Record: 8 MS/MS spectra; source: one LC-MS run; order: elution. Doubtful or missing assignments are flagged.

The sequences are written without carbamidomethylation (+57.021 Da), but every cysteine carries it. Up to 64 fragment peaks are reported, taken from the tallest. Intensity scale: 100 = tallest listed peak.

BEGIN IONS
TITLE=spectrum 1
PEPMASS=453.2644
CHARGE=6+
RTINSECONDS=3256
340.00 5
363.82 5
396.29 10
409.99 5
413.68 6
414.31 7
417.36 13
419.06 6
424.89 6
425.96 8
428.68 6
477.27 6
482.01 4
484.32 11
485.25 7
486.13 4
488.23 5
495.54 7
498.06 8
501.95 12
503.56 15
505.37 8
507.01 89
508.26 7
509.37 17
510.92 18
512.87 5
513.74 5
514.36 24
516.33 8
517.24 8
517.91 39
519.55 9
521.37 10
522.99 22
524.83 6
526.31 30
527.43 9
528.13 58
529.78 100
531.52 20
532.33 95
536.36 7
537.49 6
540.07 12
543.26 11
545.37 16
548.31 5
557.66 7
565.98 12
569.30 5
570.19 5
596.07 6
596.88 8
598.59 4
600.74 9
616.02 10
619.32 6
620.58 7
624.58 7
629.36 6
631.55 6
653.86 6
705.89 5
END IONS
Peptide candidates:
1. ANLRTQKRLAASVLKCGKRKVWM - 90%
Mods: only the fixed ones; Formula: C118H208N40O29S2; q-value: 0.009
Peak labels: no ion series assigned

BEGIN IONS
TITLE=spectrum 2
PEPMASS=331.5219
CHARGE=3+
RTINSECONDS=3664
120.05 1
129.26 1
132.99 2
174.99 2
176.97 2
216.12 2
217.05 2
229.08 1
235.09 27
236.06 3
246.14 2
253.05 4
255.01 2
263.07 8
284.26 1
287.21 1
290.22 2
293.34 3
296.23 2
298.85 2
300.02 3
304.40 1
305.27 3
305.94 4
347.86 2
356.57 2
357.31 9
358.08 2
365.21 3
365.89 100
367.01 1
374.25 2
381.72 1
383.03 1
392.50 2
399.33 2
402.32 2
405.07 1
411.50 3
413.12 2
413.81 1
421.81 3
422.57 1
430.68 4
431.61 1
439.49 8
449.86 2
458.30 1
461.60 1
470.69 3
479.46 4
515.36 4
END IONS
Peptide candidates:
1. DFSKLRIN - 99%
Mods: none; Formula: C44H73N13O13; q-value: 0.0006
Peak labels:
ion	m/z
a2	235.09
y2	246.14
b2	263.07
y6^2	365.89
y3	402.32
y7^2	439.49
y4	515.36

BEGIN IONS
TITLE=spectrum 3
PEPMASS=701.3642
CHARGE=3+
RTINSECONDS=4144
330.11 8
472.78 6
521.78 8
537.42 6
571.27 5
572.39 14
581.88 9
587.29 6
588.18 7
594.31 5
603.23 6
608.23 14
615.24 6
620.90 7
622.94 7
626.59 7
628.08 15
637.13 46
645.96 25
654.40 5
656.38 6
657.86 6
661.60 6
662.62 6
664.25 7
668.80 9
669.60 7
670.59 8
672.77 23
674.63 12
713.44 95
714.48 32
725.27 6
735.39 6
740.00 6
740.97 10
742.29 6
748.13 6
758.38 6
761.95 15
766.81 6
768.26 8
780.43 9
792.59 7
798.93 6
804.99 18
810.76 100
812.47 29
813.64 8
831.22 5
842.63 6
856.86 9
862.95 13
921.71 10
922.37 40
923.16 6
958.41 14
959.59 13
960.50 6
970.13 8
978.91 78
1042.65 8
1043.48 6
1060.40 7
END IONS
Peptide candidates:
1. DSGETKQNTVTEVPRTVLQ - 90%
Mods: none; Formula: C87H148N26O34; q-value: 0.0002
Peak labels:
ion	m/z
y9^2 or b10-H2O^2	521.78
b11-H2O^2 or y15^3	572.39
b12^2	645.96
y6	713.44
y6 M+1	714.48
y7	812.47
y7 M+1	813.64
y16^2 or b17^2	922.37
b18^2	978.91
y9	1042.65
b10	1060.40

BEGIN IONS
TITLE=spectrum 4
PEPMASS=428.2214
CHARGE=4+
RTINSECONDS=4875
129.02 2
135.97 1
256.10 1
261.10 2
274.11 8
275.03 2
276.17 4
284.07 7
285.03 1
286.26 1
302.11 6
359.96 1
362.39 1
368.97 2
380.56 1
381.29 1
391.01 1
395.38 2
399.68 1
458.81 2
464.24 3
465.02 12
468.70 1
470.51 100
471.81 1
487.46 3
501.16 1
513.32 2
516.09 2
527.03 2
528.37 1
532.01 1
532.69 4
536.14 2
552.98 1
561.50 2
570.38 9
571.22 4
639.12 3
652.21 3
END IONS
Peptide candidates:
1. DWPREKLVDYFKN - 99%
Mods: none; Formula: C80H116N20O22; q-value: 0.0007
Peak labels:
ion	m/z
y2	261.10
a2	274.11
b2-H2O	284.07
b2	302.11
y11^3	470.51
b9^2	570.38

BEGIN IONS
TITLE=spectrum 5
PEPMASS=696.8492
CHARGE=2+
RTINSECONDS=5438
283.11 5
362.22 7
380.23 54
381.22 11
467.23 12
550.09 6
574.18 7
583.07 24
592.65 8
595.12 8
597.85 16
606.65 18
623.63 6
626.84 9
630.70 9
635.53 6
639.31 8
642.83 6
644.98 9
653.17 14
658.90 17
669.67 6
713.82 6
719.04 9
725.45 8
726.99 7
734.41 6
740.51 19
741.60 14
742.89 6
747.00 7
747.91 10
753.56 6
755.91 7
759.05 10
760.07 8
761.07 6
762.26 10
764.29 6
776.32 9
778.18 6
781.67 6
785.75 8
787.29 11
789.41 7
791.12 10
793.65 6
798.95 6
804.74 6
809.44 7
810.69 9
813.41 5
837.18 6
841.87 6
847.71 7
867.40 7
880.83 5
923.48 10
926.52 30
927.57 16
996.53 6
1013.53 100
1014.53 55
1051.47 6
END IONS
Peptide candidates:
1. DILQNRWSPTY - 99%
Mods: none; Formula: C63H93N17O19; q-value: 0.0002
Peak labels:
ion	m/z
y2	283.11
y3-H2O	362.22
y3	380.23
y3 M+1	381.22
y4	467.23
y9^2	583.07
b6	740.51
y6	809.44
y7	923.48
b7	926.52
b7 M+1	927.57
b8-NH3	996.53
b8	1013.53
b8 M+1	1014.53
y8	1051.47

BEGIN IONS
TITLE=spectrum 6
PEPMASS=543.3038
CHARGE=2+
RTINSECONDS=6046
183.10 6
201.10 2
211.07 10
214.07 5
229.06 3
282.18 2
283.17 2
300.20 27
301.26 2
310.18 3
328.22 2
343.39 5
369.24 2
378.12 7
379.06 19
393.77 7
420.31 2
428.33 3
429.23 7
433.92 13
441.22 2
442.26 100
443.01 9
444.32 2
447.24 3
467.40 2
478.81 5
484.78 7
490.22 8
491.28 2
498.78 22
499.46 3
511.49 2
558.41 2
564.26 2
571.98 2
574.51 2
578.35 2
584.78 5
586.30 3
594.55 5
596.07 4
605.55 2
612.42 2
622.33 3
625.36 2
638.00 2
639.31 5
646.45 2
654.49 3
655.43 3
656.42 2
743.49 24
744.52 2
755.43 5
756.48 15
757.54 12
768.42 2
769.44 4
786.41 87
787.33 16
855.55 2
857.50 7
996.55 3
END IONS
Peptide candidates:
1. [Acetyl]-SVNPKAFPLA - 99%
Mods: acetylation on the N-terminus; Formula: C51H80N12O14; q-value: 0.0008
Peak labels:
ion	m/z
a2	201.10
b2-H2O	211.07
b2	229.06
y3	300.20
b8^2	442.26
y4	447.24
y9^2	478.81
b9^2	498.78
b6-NH3	622.33
b6	639.31
y7	743.49
y7 M+1	744.52
b7-H2O	768.42
b7-NH3	769.44
b7	786.41
b7 M+1	787.33
y8	857.50
b9	996.55

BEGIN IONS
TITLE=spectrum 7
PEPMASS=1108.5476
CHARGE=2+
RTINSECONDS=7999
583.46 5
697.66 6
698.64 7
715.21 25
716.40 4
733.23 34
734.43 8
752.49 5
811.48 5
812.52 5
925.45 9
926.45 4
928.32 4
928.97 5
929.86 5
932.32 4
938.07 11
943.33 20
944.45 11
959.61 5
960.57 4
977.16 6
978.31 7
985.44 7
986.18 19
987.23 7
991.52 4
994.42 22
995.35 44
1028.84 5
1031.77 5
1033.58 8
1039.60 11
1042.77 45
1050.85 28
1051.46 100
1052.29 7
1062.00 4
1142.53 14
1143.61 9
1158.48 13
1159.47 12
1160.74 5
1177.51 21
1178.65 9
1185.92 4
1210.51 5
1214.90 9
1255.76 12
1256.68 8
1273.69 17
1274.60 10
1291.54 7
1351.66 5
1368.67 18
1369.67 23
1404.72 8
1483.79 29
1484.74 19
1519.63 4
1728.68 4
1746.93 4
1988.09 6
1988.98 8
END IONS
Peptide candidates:
1. DLCQSEPIYANLNGGLELLP - 90%
Mods: only the fixed ones; Formula: C97H154N24O33S; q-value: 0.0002
Peak labels:
ion	m/z
b6-H2O	715.21
b6-H2O M+1	716.40
b6	733.23
y8	812.52
y9 or b8-H2O	925.45
b8	943.33
b8 M+1	944.45
y10	1039.60
b10	1177.51
b10 M+1	1178.65
y12	1273.69
y12 M+1	1274.60
b11	1291.54
y13-H2O	1368.67
y13-NH3	1369.67
b12	1404.72
y14	1483.79
y14 M+1	1484.74
b16-NH3	1728.68

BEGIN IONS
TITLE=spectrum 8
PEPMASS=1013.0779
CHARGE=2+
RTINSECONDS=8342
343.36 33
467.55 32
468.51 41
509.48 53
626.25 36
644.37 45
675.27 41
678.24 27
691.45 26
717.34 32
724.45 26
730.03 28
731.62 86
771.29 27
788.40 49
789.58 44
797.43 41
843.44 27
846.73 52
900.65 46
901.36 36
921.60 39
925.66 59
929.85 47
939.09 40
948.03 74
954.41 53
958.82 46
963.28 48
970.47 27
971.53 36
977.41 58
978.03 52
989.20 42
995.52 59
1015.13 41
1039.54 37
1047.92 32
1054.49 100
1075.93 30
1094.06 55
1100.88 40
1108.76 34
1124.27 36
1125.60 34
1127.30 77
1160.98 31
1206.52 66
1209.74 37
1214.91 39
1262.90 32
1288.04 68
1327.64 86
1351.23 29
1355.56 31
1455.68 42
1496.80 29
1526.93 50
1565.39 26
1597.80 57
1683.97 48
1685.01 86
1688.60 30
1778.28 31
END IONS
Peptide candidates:
1. DGTTSVIILAGEILAAASPLL - 45%
Peak labels:
ion	m/z
b9	900.65
b10	971.53
y11	1054.49
y12	1125.60
b18	1683.97

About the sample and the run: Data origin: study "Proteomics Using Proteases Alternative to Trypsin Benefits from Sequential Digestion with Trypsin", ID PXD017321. Species sampled: Schizosaccharomyces pombe OY26. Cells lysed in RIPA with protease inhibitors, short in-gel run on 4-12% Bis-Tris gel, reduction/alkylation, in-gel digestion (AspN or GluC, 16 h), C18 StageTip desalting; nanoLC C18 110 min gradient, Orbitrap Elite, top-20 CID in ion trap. The sample: strain: oy26; material: whole cell lysate; extract: in-gel digest with AspN. Digestion was done with Asp-N. Spectra were acquired by CID fragmentation; the instrument was LTQ Orbitrap Elite. Expect fragment mass errors of up to 0.5 m/z.